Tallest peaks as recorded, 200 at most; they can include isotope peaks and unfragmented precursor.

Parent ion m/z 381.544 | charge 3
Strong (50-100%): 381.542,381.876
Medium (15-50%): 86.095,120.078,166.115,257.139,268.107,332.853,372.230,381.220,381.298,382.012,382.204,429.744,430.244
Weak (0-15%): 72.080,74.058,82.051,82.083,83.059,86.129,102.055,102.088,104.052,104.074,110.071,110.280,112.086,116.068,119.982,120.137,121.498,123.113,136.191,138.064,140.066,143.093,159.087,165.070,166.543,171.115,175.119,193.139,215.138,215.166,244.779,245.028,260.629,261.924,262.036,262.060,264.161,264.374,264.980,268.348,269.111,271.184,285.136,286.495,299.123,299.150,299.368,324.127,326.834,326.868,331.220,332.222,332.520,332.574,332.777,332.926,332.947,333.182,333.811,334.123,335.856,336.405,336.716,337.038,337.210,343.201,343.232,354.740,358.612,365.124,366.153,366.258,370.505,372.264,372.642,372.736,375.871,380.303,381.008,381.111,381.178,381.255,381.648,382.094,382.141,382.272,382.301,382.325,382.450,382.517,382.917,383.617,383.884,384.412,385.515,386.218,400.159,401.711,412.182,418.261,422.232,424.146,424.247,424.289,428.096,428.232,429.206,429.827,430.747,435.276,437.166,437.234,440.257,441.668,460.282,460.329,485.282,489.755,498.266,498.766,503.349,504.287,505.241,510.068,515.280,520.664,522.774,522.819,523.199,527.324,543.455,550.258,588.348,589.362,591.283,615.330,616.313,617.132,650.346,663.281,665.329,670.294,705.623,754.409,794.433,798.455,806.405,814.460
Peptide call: FHDALLDRR
Confidence: 0.90
Modifications: none; Chemical formula: C50H79N17O14; Explained intensity: 35%; Bond coverage: 6 of 8; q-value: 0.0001; Source protein: Aldehyde dehydrogenase (gabD2, I3R7V3); Protein's organism: Haloferax mediterranei
Assigned peaks: 175.12 [y1]; 331.22 [y2]; 166.12 [y2²⁺]; 336.72 [y5²⁺]; 372.23 [y6²⁺]; 429.74 [y7²⁺]; 498.27 [y8²⁺]; 332.52 [y8³⁺]; 285.14 [b2]; 400.16 [b3]; 428.23 [y3-H2O]; 489.76 [y8-NH3²⁺]; 257.14 [a2]; 375.87 [precursor-NH3³⁺]; 381.54 [precursor³⁺]; 86.10 [immonium L/I]; 110.07 [immonium H]; 112.09 [immonium R-NH3]; 120.08 [immonium F]; 430.24 [y7²⁺+i]; 430.75 [y7²⁺+2i]; 498.77 [y8²⁺+i]

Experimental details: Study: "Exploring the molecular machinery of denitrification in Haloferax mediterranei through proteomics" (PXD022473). Biological source: Haloferax mediterranei ATCC 33500. Sample conditions: strain: R-4 (ATCC 33500); material: membrane fraction (detergent micelles); genotype: wild type; treatment: anaerobic with 50 mM nitrate (denitrifying); time: 6 days anaerobic incubation; medium: 20% salt water with 0.5% yeast extract; extract: Triton X-100 solubilised membrane proteins; method: reversed-phase peptide LC, positive ESI QTOF, Auto MS/MS. Digestion protease: trypsin. Fragmentation technique: CID.